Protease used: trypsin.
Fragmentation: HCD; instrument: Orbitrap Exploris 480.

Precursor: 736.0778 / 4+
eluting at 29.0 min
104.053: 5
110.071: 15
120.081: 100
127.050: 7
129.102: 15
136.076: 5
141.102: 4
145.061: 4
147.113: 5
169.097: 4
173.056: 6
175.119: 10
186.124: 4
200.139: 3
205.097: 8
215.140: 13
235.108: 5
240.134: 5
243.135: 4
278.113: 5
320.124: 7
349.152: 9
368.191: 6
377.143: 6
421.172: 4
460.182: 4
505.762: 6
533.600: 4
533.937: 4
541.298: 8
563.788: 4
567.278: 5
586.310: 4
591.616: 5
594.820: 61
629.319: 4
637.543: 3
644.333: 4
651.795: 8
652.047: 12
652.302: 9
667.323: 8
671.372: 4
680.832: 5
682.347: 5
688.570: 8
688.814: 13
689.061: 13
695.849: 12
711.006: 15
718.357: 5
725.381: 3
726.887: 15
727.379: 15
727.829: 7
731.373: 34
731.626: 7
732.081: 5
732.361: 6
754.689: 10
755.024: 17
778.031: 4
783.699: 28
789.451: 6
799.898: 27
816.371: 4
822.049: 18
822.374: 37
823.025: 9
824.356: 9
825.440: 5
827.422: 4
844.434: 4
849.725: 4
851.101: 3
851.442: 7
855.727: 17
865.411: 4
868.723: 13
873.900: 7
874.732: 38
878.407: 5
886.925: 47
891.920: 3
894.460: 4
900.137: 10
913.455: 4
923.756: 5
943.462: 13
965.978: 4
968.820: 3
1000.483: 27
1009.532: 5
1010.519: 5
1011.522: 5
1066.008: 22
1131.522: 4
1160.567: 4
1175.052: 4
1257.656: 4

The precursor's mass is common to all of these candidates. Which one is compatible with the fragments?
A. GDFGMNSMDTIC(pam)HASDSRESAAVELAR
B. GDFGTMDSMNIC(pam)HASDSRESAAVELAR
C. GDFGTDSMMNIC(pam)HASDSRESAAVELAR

Candidate C, GDFGTDSMMNIC(pam)HASDSRESAAVELAR. Matched b and y ions: 16 for A, 21 for B and 25 for C.

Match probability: 90%
Peak annotations: Imm-M = 104.053 | Imm-H = 110.071 | Imm-F = 120.081 | a2 = 145.061 | b2 = 173.056 | y1 = 175.119 | int. FG = 205.097 | int. EL-CO = 215.140 | int. EL = 243.135 | b3 = 320.124 | a4 = 349.152 | b4 = 377.143 | int. DFGT = 421.172 | b5-H2O = 460.182 | y15³⁺ = 533.600 | y15³⁺+i = 533.937 | y11-NH3²⁺ = 586.310 | y16³⁺ = 591.616 | y11²⁺ = 594.820 | y17³⁺ = 629.319 | y18³⁺ = 667.323 | y13²⁺ = 695.849 | y19³⁺ = 711.006 | y14²⁺ = 731.373 | y20³⁺ = 754.689 | y20³⁺+i = 755.024 | y21³⁺ = 783.699 | y15²⁺ = 799.898 | y22³⁺ = 822.049 | y23³⁺ = 855.727 | y24³⁺ = 874.732 | y16-NH3²⁺ = 878.407 | y16²⁺ = 886.925 | y25³⁺ = 923.756 | y17²⁺ = 943.462 | y18²⁺ = 1000.483 | y19²⁺ = 1066.008 | y20²⁺ = 1131.522 | y21²⁺ = 1175.052